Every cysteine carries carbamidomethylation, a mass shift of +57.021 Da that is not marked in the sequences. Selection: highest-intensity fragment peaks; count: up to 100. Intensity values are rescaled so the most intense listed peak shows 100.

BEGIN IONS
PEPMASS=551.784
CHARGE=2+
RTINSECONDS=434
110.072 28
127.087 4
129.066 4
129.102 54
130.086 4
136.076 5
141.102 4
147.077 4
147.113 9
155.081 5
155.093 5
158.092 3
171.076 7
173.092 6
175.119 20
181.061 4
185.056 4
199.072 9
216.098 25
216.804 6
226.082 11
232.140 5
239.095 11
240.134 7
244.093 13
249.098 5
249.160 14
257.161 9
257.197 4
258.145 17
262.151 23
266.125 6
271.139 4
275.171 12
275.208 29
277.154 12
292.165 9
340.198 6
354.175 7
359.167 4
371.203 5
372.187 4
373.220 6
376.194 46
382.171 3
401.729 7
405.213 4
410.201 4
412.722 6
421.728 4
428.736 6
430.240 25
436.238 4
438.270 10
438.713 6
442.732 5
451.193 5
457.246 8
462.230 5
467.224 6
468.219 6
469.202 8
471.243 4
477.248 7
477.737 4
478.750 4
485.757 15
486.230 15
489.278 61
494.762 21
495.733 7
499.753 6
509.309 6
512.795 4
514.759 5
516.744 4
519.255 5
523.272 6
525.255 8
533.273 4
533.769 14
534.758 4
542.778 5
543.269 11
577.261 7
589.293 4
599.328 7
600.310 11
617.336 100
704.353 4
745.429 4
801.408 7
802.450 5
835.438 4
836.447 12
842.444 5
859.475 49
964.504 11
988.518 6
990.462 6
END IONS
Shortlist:
1. NEK(gg)QLNSR	0.99
Mods: a diglycine remnant of ubiquitin on K3
Monoisotopic mass: 1101.5527 Da
Matched intensity: 48%
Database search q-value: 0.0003
From protein: ATP-dependent RNA helicase (A0A0F7SMH9)
Location: 393-400
Species: Phaffia rhodozyma
Stretches of unproven order: none
Marked peaks: y5 (617.336) | y4 (489.278) | y6 (859.475) | y3 (376.194) | a2 (216.098) | y6 2+ (430.240) | y2 (262.151) | y7 2+ (494.762) | y1 (175.119) | b3 (486.230) | y7-H2O 2+ (485.757) | b2 (244.093) | y5-NH3 (600.310) | b2-H2O (226.082) | p-NH3 2+ (543.269) | b3-NH3 (469.202) | y5-H2O (599.328) | internal EK(gg)-H2O (354.175) | b3-H2O (468.219) | y7 (988.518) | internal K(gg)Q (371.203) | y6-NH3 (842.444) | p-H2O 2+ (542.778) | y3-NH3 (359.167) | y6-NH3 2+ (421.728) | internal EK(gg) (372.187) | y1-NH3 (158.092)

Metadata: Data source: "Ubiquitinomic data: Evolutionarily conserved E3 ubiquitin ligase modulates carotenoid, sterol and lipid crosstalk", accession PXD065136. In terms of species, the sample is from Phaffia rhodozyma. Sample conditions: strain: CBS 6938; material: cells; time: 12 h culture; extract: K-ε-GG ubiquitin remnant peptide enrichment. The peptides result from digestion with trypsin. Mass spectrometer: Q Exactive HF-X. Fragmentation method: HCD.